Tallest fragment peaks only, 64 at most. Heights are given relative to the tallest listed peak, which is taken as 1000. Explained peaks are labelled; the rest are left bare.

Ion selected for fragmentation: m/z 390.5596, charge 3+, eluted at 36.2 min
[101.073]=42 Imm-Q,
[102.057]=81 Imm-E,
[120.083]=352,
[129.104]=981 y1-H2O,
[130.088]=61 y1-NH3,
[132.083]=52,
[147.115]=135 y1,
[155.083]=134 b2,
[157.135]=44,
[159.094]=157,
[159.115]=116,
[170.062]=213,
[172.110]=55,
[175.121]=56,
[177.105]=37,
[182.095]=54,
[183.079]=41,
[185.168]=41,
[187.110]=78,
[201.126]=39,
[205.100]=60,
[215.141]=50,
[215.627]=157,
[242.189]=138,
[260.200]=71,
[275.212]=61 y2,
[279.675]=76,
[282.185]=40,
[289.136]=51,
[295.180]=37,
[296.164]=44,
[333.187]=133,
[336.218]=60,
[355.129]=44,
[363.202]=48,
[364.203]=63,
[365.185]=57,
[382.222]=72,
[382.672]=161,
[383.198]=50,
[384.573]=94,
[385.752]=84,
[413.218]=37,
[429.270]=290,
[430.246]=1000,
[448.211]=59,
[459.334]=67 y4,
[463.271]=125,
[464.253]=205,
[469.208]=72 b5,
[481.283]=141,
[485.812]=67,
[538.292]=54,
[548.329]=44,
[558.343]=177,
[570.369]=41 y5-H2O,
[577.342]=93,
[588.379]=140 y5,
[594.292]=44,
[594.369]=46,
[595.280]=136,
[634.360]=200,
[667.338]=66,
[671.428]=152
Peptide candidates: {"AT(-18.01)QDALEALKK": "speculative", "ATQD(-18.01)ALEALKK": "speculative"}
Measured neutral mass: 1168.657 Da

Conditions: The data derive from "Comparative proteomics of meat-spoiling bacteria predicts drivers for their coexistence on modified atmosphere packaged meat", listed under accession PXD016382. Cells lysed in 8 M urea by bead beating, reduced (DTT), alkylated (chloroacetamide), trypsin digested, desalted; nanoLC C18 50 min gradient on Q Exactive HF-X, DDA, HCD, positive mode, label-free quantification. Recorded for this sample: material: bacterial cells; medium: meat simulation medium; time: exponential growth phase. The digestion used trypsin. These are HCD spectra acquired on Q Exactive HF-X.